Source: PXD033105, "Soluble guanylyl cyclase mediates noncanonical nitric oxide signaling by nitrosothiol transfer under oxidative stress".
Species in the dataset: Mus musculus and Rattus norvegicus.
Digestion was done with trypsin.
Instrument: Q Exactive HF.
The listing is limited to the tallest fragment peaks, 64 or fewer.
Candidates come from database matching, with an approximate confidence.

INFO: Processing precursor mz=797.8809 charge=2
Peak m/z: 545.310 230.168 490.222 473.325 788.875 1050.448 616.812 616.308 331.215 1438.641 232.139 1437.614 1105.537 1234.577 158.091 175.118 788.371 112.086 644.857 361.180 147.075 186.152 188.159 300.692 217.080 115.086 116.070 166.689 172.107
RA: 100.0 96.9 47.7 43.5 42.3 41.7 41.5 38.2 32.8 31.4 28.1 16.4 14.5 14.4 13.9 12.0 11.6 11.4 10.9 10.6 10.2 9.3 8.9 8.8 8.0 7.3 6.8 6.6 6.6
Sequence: [+229.1629]-TVDVNMTDEEGR [secure]
PTMs: a TMT 6/10/11-plex tag on the N-terminus; Chemical formula: C61[13C]4H108N17[15N]O26S; Error: -2.2 ppm; Matched intensity: 65%; Backbone bonds with an ion: 6 of 11; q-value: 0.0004; Source protein: Acyl-CoA-binding domain-containing protein 6 (Acbd6, Q5RJK8); Residues: 182-193; Stretches of unproven order: V2-D3, V4-D8
Fragment matches:
- b3+, 545.310
- whole tag, 230.168
- y4+, 490.222
- precursor-H2O++, 788.875
- y9+, 1050.448
- b1+, 331.215
- y2+, 232.139
- b8+, 1105.537
- b9+, 1234.577
- y1-NH3+, 158.091
- y1+, 175.118
- immonium R-NH3, 112.086
- y3+, 361.180
- internal-TD, 217.080